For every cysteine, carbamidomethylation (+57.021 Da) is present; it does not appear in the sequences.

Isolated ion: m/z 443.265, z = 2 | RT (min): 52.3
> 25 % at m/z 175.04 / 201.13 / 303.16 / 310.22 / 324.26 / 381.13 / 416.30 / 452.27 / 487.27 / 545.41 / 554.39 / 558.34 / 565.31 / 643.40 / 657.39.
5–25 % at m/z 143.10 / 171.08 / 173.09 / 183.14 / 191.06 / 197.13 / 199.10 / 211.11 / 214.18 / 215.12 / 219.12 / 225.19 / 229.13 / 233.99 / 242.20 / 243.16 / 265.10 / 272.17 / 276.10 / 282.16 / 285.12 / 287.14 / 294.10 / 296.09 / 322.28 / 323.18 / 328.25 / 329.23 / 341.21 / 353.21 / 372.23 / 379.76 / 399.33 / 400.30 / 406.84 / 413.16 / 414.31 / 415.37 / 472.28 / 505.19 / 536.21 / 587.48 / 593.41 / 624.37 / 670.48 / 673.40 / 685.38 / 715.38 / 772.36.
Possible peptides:
* EVVAALQR	high
Calculated monoisotopic mass: 884.5080 Da
Explained intensity: 44%
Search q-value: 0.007
Order not shown by the fragments: E1-V2
Matched peaks: 175.04 [y1]; 201.13 [a2]; 211.11 [b2-H2O]; 229.13 [b2]; 285.12 [y2-H2O]; 303.16 [y2]; 310.22 [b3-H2O]; 328.25 [b3]; 329.23 [y6++]; 416.30 [y3]; 452.27 [b5-H2O]; 487.27 [y4]; 558.34 [y5]; 565.31 [b6-H2O]; 657.39 [y6]

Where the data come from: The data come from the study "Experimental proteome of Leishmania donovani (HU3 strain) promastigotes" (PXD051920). Sampled organism(s): Leishmania donovani. Proteins were digested with trypsin. Instrument | LTQ Orbitrap Velos. Fragment tolerance: 0.5 m/z.